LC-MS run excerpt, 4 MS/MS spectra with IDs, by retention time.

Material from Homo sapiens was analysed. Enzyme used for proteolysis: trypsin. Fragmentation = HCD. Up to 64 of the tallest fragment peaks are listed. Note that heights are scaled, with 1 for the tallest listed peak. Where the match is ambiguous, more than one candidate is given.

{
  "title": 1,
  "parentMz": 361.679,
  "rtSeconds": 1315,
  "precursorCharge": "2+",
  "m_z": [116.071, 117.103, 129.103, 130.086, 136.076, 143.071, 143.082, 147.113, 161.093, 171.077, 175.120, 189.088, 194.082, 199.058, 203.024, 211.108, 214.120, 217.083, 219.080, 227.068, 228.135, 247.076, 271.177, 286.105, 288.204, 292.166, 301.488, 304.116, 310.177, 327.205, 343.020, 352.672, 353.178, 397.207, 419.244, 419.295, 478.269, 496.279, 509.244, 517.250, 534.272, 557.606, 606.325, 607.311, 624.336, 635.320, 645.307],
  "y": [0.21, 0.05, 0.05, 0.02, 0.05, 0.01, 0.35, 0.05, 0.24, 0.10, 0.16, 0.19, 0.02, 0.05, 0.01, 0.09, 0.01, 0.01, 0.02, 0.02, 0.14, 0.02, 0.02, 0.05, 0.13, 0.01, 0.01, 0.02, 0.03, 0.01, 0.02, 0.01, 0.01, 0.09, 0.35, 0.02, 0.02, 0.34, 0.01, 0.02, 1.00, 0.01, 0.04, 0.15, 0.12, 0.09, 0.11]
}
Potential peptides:
#1 STDMIR (confidence 0.98)
Mods: none
Backbone bonds with an ion: 5 of 5
Assignments: 175.120 y1; 288.204 y2; 419.244 y3; 534.272 y4; 635.320 y5; 189.088 b2; 304.116 b3; 271.177 y2-17; 517.250 y4-17; 171.077 b2-18; 286.105 b3-18; 161.093 a2; 352.672 precursor-18^2; 217.083 internal TD; 219.080 internal DM-28; 247.076 internal DM

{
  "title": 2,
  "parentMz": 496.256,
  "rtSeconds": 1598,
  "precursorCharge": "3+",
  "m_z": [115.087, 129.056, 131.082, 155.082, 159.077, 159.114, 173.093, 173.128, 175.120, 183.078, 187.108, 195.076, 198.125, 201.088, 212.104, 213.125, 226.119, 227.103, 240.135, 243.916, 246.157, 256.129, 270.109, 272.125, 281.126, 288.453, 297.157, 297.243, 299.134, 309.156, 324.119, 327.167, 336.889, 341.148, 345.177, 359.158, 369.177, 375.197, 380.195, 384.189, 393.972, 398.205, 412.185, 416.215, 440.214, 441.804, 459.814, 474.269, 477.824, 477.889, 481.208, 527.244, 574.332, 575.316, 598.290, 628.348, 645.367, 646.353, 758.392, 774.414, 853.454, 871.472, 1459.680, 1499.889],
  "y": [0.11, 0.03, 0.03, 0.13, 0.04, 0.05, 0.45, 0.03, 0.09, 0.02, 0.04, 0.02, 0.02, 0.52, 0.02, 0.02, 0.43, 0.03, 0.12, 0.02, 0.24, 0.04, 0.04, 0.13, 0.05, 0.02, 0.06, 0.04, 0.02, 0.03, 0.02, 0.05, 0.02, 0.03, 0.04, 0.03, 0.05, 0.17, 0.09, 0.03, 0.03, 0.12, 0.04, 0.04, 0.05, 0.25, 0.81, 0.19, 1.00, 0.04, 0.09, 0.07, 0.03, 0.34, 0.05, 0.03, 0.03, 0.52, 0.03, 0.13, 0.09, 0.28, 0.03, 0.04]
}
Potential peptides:
#1 AEASVSAPQATVQ(+0.98)AR (confidence 0.99)
Mods: deamidation on Q13
Backbone bonds with an ion: 11 of 14
Assignments: 175.120 y1; 246.157 y2; 375.197 y3; 474.269 y4; 575.316 y5; 646.353 y6; 774.414 y7; 871.472 y8; 201.088 b2; 272.125 b3; 359.158 b4; 628.348 y6-18; 853.454 y8-18; 183.078 b2-18; 341.148 b4-18; 440.214 b5-18; 527.244 b6-18; 598.290 b7-18; 173.093 a2; 131.082 internal AS-28; 159.077 internal AS; 159.114 internal SV-28; 187.108 internal SV; 198.125 internal PQ-28; 226.119 internal PQ; 256.129 internal SAP; 297.157 internal APQ; 345.177 internal ASVS; 384.189 internal SAPQ; 398.205 internal PQAT

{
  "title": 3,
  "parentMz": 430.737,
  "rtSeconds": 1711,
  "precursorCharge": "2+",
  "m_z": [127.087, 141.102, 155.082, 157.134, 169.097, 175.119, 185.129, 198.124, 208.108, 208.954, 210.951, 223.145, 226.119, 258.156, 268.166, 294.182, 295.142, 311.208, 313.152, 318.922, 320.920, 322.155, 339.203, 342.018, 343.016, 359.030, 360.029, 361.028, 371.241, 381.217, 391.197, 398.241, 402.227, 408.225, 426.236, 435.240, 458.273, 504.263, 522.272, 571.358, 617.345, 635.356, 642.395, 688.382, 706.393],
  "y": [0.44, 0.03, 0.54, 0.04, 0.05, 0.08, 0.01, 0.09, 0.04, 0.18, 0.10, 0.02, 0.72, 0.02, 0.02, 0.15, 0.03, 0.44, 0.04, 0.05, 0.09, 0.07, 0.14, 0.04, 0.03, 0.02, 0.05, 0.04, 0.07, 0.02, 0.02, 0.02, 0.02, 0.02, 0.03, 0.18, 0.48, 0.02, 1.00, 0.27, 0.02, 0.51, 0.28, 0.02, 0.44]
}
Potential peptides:
#1 GPALSIM(+15.99)R (confidence 0.99)
Mods: oxidation on M7
Backbone bonds with an ion: 7 of 7
Assignments: 175.119 y1; 322.155 y2; 435.240 y3; 522.272 y4; 635.356 y5; 706.393 y6; 402.227 y7^2; 155.082 b2; 226.119 b3; 339.203 b4; 426.236 b5; 258.156 y2-64; 371.241 y3-64; 458.273 y4-64; 504.263 y4-18; 571.358 y5-64; 617.345 y5-18; 642.395 y6-64; 688.382 y6-18; 208.108 b3-18; 408.225 b5-18; 127.087 a2; 198.124 a3; 311.208 a4; 398.241 a5; 141.102 internal PA-28; 157.134 internal AL-28; 169.097 internal PA; 185.129 internal AL

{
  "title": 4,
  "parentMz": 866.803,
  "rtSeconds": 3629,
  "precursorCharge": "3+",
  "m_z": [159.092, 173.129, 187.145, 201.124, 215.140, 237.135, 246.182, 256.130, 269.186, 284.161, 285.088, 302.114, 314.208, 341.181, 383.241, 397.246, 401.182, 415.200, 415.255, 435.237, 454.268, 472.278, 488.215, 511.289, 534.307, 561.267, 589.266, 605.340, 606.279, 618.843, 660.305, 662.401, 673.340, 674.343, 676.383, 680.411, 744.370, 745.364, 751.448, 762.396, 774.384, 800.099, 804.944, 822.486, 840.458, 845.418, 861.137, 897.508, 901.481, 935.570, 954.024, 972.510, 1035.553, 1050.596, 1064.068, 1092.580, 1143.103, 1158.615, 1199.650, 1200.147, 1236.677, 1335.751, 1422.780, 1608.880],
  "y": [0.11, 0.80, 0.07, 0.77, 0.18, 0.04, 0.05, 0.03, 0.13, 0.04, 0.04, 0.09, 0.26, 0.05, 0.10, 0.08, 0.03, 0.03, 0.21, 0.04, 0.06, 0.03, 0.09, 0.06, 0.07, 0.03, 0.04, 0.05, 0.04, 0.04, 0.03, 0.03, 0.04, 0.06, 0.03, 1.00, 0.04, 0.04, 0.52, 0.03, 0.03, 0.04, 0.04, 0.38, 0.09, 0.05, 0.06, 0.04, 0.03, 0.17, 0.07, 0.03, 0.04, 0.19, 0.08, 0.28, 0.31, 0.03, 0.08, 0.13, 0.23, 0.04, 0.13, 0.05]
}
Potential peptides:
#1 SLLTGGYNLASVSVWDLAAPSLHVK (confidence 0.99)
Mods: none
Backbone bonds with an ion: 18 of 24
Assignments: 246.182 y2; 383.241 y3; 680.411 y6; 751.448 y7; 822.486 y8; 935.570 y9; 1050.596 y10; 1236.677 y11; 618.843 y11^2; 1335.751 y12; 1422.780 y13; 1608.880 y15; 804.944 y15^2; 840.458 y16^2; 954.024 y18^2; 1035.553 y19^2; 1064.068 y20^2; 1092.580 y21^2; 1143.103 y22^2; 1199.650 y23^2; 800.099 y23^3; 201.124 b2; 314.208 b3; 415.255 b4; 472.278 b5; 662.401 y6-18; 397.246 b4-18; 454.268 b5-18; 511.289 b6-18; 901.481 b9-18; 972.510 b10-18; 1158.615 b12-18; 173.129 a2; 861.137 precursor-17^3; 187.145 internal LT-28; 215.140 internal LT; 237.135 internal HV; 256.130 internal APS; 302.114 internal WD; 401.182 internal VWD; 415.200 internal WDL; 435.237 internal PSLH; 488.215 internal SVWD; 534.307 internal PSLHV; 159.092 W immonium; 1200.147 y23^2 isotope